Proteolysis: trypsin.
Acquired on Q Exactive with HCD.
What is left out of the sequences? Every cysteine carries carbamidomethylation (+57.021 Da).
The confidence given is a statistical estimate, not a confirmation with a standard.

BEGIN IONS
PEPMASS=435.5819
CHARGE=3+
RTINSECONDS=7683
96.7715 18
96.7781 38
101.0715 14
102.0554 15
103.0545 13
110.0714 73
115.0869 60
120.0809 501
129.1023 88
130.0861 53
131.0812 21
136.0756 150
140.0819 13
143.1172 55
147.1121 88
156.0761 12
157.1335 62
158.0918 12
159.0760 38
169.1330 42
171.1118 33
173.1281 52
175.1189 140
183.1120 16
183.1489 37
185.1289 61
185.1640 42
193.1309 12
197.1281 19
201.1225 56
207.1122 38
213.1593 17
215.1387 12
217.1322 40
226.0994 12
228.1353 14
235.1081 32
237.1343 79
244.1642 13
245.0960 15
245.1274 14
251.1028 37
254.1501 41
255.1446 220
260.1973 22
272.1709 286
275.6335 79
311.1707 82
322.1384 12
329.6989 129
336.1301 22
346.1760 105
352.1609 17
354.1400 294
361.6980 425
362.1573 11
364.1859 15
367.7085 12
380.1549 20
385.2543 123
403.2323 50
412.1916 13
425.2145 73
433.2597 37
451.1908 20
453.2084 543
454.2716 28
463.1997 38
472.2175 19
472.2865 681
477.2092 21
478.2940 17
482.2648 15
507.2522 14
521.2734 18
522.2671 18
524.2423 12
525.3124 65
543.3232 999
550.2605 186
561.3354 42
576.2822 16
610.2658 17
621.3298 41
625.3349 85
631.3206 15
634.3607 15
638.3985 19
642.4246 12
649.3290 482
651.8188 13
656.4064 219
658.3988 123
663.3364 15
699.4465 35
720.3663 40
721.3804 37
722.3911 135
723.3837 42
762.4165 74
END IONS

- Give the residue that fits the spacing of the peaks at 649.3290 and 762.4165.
  Gap of 113.0875 observed, consistent with residue mass 113.0841 for leucine or isoleucine (L/I).

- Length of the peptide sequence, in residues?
  Residues: 12.

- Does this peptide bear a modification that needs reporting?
  No modifications to list.

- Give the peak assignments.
  110.0714 imm(H), 131.0812 internal AS-CO, 157.1335 internal IA-CO, 158.0918 y_1-NH3, 159.0760 internal AS, 169.1330 internal VP-CO, 173.1281 internal SL-CO, 175.1189 y_1, 183.1120 internal SL-H2O, 185.1289 internal IA, 185.1640 internal VI-CO, 193.1309 y_3 2+, 197.1281 internal VP, 201.1225 internal SL, 213.1593 internal VI, 228.1353 y_4-NH3 2+, 237.1343 internal HV, 255.1446 y_2-NH3, 272.1709 y_2, 275.6335 b_5 2+, 336.1301 b_3-H2O, 352.1609 internal DHV, 354.1400 b_3, 385.2543 y_3, 425.2145 a_4, 453.2084 b_4, 454.2716 y_4-H2O, 472.2865 y_4, 522.2671 a_5, 525.3124 y_5-H2O, 543.3232 y_5, 550.2605 b_5, 621.3298 a_6, 631.3206 b_6-H2O, 638.3985 y_6-H2O, 649.3290 b_6, 656.4064 y_6, 762.4165 b_7

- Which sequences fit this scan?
  TDHVPVIASLPR
Confidence in the match: confident

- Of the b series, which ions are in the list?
  b3, b4, b5, b6 and b7.